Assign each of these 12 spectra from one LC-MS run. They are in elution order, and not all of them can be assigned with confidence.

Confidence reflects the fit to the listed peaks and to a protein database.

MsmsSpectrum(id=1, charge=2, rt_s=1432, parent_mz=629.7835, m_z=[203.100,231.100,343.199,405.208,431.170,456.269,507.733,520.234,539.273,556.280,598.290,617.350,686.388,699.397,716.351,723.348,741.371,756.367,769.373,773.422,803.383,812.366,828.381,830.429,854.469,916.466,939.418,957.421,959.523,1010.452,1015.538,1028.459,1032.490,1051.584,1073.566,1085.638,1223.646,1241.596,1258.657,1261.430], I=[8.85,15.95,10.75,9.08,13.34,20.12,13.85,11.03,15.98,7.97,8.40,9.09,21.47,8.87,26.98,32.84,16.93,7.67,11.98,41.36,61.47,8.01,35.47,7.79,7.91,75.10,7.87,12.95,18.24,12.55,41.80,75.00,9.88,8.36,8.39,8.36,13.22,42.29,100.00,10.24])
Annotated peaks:
  539.273 y4
  741.371 y5 +W(+15.99)
  828.381 y6 +S
  957.421 y7 +E
  1028.459 y8 +A
  231.100 b2 +TE
  431.170 b4 +AE
  723.348 y5-H2O
  939.418 y7-H2O
  1010.452 y8-H2O
  203.100 a2
Candidate peptides:
* TEAESW(+15.99)YQTK	strong
Modified residues: oxidation on W6
Bond coverage: 5 of 9

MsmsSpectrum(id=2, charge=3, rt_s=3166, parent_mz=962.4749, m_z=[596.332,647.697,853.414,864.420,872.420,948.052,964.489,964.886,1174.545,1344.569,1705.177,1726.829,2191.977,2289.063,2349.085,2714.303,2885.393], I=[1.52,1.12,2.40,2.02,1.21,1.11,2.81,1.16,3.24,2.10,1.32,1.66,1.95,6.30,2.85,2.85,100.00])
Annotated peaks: no ion series assigned
Candidate peptides: none found

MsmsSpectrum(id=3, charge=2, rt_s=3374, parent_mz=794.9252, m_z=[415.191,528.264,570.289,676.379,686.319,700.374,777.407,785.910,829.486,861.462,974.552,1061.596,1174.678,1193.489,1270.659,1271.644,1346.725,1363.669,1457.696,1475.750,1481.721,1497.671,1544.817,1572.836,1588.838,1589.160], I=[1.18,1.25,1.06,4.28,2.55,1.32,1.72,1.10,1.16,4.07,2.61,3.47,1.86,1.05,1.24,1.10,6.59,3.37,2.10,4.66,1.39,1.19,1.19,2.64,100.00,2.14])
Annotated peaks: no ion series assigned
Candidate peptides: unidentified

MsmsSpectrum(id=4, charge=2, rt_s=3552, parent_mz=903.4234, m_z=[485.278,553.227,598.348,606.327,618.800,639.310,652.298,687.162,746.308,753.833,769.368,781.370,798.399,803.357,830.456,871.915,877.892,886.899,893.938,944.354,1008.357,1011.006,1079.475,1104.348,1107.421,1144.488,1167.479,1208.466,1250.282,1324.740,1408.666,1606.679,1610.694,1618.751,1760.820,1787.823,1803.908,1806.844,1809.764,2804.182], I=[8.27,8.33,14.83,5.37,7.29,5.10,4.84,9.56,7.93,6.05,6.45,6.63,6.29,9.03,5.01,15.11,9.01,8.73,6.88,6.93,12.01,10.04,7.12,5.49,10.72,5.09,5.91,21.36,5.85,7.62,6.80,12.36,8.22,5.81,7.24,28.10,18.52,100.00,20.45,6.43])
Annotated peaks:
  746.308 y6
  1008.357 y8 +DM(+15.99)
  1107.421 y9 +V
  1208.466 y10 +T
  753.833 y13^2+ +GQI
  803.357 y14^2+ +V
  485.278 b5
  598.348 b6 +I
  944.354 y8-CH4SO
Candidate peptides:
* TVVGQITVDM(+15.99)M(+31.99)YGGMR	very weak
* TVVGQITVDM(+15.99)MYGGM(+31.99)R	very weak
The peaks do not settle the modification site.

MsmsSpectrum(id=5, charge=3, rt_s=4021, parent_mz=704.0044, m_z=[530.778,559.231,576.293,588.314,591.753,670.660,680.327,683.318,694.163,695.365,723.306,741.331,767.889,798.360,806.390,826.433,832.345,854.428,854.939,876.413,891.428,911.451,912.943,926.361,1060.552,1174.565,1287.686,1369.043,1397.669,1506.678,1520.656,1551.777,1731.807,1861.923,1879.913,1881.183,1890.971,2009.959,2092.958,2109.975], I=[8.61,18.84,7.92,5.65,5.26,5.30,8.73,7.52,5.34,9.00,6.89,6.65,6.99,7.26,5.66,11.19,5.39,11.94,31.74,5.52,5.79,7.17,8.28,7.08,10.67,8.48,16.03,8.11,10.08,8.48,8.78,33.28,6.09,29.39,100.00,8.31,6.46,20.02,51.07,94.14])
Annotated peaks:
  1060.552 y8
  530.778 y8^2+
  1174.565 y9 +N
  1287.686 y10 +L
  1551.777 y12 +YT
  854.428 y14^2+ +GV
  1879.913 y16 +GD
  559.231 b6
  767.889 y12-NH3^2+
  1861.923 y16-H2O
Candidate peptides:
* TEGDGVYTLNNEKQWIN(+0.98)K	very weak
* TEGDGVYTLNN(+0.98)EKQWINK	very weak
* TEGDGVYTLNNEKQ(+0.98)WINK	very weak
The peaks do not settle the modification site.

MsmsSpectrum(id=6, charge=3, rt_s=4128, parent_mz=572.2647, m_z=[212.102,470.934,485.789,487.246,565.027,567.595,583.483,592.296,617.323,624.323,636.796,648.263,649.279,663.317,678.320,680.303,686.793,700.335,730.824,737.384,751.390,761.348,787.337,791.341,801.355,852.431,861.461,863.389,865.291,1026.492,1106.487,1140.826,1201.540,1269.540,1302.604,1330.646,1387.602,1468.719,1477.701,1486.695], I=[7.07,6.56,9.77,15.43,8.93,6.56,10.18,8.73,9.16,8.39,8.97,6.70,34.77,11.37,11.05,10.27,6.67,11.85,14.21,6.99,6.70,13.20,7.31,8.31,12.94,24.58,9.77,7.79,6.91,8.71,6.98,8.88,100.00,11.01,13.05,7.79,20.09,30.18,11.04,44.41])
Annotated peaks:
  487.246 y5
  737.384 y7 +IH
  852.431 y8 +D
  1201.540 y11 +PD(+23.96)I
  636.796 y12^2+ +A
  1387.602 y13 +D
  1486.695 y14 +V
  801.355 y15^2+ +D
  863.389 b8
Candidate peptides:
* IDVDAPDIDIHGPDAK with an aluminium ion in place of three protons (+23.958 Da) (unlocalised)	strong

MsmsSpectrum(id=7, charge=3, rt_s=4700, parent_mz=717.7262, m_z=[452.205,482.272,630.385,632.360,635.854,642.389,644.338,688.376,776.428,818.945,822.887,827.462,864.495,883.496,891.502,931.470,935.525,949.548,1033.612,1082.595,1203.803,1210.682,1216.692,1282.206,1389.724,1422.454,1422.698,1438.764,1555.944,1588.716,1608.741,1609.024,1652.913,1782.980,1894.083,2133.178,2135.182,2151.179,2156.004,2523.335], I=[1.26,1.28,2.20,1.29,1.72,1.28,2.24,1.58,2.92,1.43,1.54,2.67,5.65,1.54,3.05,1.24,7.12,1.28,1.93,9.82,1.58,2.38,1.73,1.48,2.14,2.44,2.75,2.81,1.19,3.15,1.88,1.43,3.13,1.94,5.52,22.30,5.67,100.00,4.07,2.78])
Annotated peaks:
  630.385 y5
  864.495 y7 +SF
  935.525 y8 +A
  1082.595 y9 +F
  1210.682 y10 +Q
  1438.764 y12 +NN
  776.428 y13^2+ +L
  827.462 b7
  644.338 b11^2+
Candidate peptides:
* E(+14.02)QIKSLNNQFASFIDKVR	weak
* EQIK(+14.02)SLNNQFASFIDKVR	very weak
The peaks do not settle the modification site.

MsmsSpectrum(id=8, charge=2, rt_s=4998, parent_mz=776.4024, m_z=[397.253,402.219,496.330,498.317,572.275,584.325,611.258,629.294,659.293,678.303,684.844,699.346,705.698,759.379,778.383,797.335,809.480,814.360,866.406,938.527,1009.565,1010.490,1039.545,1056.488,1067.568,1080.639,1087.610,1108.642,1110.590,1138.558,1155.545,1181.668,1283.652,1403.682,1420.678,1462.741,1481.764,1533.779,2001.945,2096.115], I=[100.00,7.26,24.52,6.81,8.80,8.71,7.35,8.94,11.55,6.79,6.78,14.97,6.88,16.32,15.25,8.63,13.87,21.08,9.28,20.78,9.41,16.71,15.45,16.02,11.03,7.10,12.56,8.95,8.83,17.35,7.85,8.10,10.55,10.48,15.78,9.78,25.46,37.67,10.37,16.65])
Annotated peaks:
  397.253 y3 +KIH
  496.330 y4 +V
  814.360 b8
  1056.488 b10 +LE
  1155.545 b11 +V
  1283.652 b12 +K
  1462.741 y13-H2O
  611.258 b6-NH3
  797.335 b8-NH3
Candidate peptides:
* ALEEANADLEVKIH	weak

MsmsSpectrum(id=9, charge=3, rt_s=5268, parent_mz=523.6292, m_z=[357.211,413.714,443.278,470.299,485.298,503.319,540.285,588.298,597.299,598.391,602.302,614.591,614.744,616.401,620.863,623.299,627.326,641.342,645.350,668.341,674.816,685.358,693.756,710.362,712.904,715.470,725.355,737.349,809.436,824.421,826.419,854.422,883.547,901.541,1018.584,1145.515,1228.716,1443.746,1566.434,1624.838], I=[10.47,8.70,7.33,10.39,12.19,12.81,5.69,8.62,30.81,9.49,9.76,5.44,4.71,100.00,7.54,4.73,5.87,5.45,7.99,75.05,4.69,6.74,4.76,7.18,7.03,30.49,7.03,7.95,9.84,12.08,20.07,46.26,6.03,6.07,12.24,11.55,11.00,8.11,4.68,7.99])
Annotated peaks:
  503.319 y4
  616.401 y5 +L
  715.470 y6 +V
  901.541 y7 +W
  597.299 b5
  668.341 b6 +A
  854.422 b7 +W
  598.391 y5-H2O
  883.547 y7-H2O
  826.419 a7
  357.211 internal LDK
  470.299 internal LDKL
Candidate peptides:
* GSFK(+14.02)YAWVLDKLK	very weak

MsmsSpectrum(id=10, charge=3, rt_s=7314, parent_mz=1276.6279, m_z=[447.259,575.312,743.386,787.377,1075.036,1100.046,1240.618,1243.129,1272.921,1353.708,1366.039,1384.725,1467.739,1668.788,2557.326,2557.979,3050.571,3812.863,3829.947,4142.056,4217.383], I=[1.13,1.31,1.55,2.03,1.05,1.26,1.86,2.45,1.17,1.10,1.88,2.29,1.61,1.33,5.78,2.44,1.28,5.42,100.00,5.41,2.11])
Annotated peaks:
  1100.046 y20^2+
  1467.739 y27^2+
  1668.788 b16-H2O
Candidate peptides:
* NHVVDISES(+79.97)GLITIAGGKWTTYRSMAEDTINAAVK	very weak
* NHVVDISESGLIT(+79.97)IAGGKWTTYRSMAEDTINAAVK	very weak
* NHVVDIS(+79.97)ESGLITIAGGKWTTYRSMAEDTINAAVK	very weak
The peaks do not settle the modification site.

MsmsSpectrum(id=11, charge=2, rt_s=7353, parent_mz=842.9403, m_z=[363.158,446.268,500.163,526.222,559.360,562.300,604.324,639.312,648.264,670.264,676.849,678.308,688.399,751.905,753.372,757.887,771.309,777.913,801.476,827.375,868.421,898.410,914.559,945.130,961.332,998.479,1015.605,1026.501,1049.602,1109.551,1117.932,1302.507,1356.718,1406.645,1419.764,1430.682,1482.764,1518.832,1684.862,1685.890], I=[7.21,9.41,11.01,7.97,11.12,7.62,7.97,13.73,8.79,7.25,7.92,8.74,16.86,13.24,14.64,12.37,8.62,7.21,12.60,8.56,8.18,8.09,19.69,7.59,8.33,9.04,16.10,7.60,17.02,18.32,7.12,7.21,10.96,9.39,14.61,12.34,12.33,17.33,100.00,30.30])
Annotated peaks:
  446.268 y4
  688.399 y6 +EI
  801.476 y7 +I
  914.559 y8 +L
  1015.605 y9 +T
  757.887 y14^2+
  670.264 b7
  771.309 b8 +T
  1684.862 prec
Candidate peptides:
* GLGT(-18.01)DEDTLIEILASR	very weak
* GLGTD(-18.01)EDTLIEILASR	very weak
* GLGTDED(-18.01)TLIEILASR	very weak
* GLGTDE(-18.01)DTLIEILASR	very weak
The peaks do not settle the modification site.

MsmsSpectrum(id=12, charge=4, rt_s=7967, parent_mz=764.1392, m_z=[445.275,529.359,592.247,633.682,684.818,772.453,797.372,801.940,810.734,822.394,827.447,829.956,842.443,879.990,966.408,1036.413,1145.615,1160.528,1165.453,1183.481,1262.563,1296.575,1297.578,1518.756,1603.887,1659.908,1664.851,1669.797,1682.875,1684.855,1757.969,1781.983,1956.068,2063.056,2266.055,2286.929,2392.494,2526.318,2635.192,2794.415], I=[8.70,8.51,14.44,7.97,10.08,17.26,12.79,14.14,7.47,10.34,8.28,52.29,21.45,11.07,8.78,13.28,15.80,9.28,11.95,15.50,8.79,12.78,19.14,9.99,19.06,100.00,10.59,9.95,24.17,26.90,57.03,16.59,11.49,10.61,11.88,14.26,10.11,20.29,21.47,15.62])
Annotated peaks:
  445.275 y4
  772.453 y7 +VDI
  1145.615 y10 +PEF
  829.956 y16^2+
  1757.969 y17 +V
  1036.413 b10
  1183.481 b11 +F
  1296.575 b12 +L
  1297.578 b12 isotope
Candidate peptides:
* ELASQPDVDGFLVGGASLKPEFVDIINAK with an aluminium ion in place of three protons (+23.958 Da) (unlocalised)	weak

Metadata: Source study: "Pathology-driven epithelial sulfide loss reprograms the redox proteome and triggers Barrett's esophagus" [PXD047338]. Organism(s): Homo sapiens. Proteins were cut into peptides with trypsin. For these measurements the instrument was timsTOF Pro 2.